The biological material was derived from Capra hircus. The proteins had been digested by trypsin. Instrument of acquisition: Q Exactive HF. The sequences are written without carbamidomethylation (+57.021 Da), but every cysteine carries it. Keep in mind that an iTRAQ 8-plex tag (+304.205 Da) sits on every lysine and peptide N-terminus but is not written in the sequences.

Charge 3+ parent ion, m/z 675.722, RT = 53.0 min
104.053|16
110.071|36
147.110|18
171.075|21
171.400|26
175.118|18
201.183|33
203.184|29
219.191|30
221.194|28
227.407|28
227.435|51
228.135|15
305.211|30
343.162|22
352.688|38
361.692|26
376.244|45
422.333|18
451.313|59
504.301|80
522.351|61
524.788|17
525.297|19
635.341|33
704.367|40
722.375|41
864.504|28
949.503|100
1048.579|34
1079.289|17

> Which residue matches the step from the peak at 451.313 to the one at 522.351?
The spacing of 71.038 matches alanine (A), whose residue mass is 71.037.

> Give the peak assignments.
y1 +K 451.31
y2 +A 522.35
y5 +NDL 864.50
b1 +A 376.24
b2 +Q 504.30
b3 +M 635.34
b4 +S 722.38
b6 +LN 949.50
b7 +V 1048.58
b4-H2O 704.37
immonium M 104.05
tag ion 305.21

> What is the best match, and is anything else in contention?
AQMSLNVLNDLAK
Confidence in the match: 0.99
Lower-ranked matches: none close

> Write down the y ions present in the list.
y1, y2 and y5.

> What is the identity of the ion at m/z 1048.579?
Peak m/z 1048.579 -> b7: the first 7 residues (AQMSLNV), charge 1+.

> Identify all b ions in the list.
b1, b2, b3, b4, b6 and b7.

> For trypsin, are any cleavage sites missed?
There are none.